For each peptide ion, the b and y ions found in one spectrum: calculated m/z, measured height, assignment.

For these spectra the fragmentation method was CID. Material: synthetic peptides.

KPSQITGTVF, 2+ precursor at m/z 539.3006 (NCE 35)
1) 166.0863|25 <y1+>
2) 226.1550|4 <b2+>
3) 265.1547|17 <y2+>
4) 313.1870|3 <b3+>
5) 407.2269|5 <b8++>
6) 423.2238|6 <y4+>
7) 441.2456|5 <b4+>
8) 456.7611|51 <b9++>
9) 524.2715|15 <y5+>
10) 554.3297|21 <b5+>
11) 637.3555|6 <y6+>
12) 655.3774|16 <b6+>
13) 712.3988|4 <b7+>
14) 813.4465|37 <b8+>
15) 852.4462|2 <y8+>
16) 912.5149|100 <b9+>

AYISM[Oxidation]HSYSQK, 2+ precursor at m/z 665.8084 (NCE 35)
1) 235.1077|42 <b2+>
2) 275.1714|3 <y2+>
3) 348.1918|53 <b3+>
4) 360.1627|1 <b6++>
5) 375.1825|2 <y6++>
6) 403.6787|4 <b7++>
7) 435.2238|6 <b4+>
8) 448.7002|2 <y7++>
9) 485.2104|2 <b8++>
10) 492.2162|21 <y8++>
11) 528.7264|1 <b9++>
12) 548.7582|100 <y9++>
13) 592.7557|3 <b10++>
14) 630.2899|2 <y10++>
15) 806.3502|1 <b7+>
16) 969.4135|1 <b8+>
17) 983.4251|60 <y8+>
18) 1096.5092|18 <y9+>
19) 1184.5040|8 <b10+>

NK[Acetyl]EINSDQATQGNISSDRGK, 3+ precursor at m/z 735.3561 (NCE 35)
1) 285.1557|13 <b2+>
2) 360.2354|2 <y3+>
3) 414.1983|9 <b3+>
4) 467.2411|2 <y9++>
5) 521.7437|2 <b9++>
6) 527.2824|4 <b4+>
7) 581.7942|2 <y11++>
8) 617.3127|2 <y12++>
9) 641.3253|2 <b5+>
10) 649.3264|4 <y6+>
11) 681.3420|4 <y13++>
12) 762.4105|1 <y7+>
13) 778.3710|1 <b14++>
14) 782.3715|12 <y15++>
15) 839.3930|26 <y16++>
16) 895.9350|46 <y17++>
17) 933.4749|2 <y9+>
18) 960.4563|100 <y18++>
19) 1029.4778|1 <b19++>
20) 1042.4800|1 <b9+>
21) 1045.5090|1 <y19++>

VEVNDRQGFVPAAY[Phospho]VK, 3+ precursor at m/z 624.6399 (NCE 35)
1) 229.1183|4 <b2+>
2) 328.1867|1 <b3+>
3) 364.6726|58 <y6++>
4) 414.2068|5 <y7++>
5) 449.7225|2 <b8++>
6) 489.2109|2 <y3+>
7) 523.2567|39 <b9++>
8) 557.2566|1 <b5+>
9) 560.2480|7 <y4+>
10) 572.7909|73 <b10++>
11) 580.2810|1 <y10++>
12) 631.2851|5 <y5+>
13) 656.8359|1 <b12++>
14) 658.3315|1 <y11++>
15) 692.3544|2 <b13++>
16) 715.8450|3 <y12++>
17) 728.3379|100 <y6+>
18) 772.8665|9 <y13++>
19) 813.8693|2 <b14++>
20) 822.4007|50 <y14++>
21) 827.4063|6 <y7+>
22) 886.9220|4 <y15++>
23) 1045.5061|9 <b9+>
24) 1144.5746|27 <b10+>